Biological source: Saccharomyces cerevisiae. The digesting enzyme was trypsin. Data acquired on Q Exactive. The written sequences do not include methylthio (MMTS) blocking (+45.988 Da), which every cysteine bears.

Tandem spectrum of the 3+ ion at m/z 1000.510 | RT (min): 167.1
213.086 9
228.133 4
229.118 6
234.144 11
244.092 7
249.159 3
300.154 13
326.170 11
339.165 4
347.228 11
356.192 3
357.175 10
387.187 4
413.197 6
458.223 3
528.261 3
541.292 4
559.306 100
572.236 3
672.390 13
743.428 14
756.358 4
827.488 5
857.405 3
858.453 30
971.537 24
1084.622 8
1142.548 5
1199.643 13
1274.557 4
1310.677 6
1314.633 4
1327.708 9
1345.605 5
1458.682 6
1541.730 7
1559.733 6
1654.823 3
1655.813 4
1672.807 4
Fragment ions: 234.144 -> y2 | 347.228 -> y3 | 559.306 -> y5 | 672.390 -> y6 | 743.428 -> y7 | 858.453 -> y8 | 971.537 -> y9 | 1084.622 -> y10 | 1199.643 -> y11 | 1327.708 -> y12 | 300.154 -> b3 | 387.187 -> b4 | 1345.605 -> b13 | 1458.682 -> b14 | 1559.733 -> b15 | 1672.807 -> b16 | 541.292 -> y5-H2O | 1310.677 -> y12-NH3 | 1541.730 -> b15-H2O | 213.086 -> int PD | 229.118 -> int ID | 244.092 -> int QD | 326.170 -> int IPD | 357.175 -> int IQD | 458.223 -> int TIQD
Sequence: AIDSSQTAGYHVDLTIQDLLDAIPDISK (0.99)
PTMs: none
Chemical formula: C131H211N33O47
Calculated monoisotopic mass: 2998.5135 Da
Bonds covered: 15 of 27
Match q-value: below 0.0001
Organism: Saccharomyces cerevisiae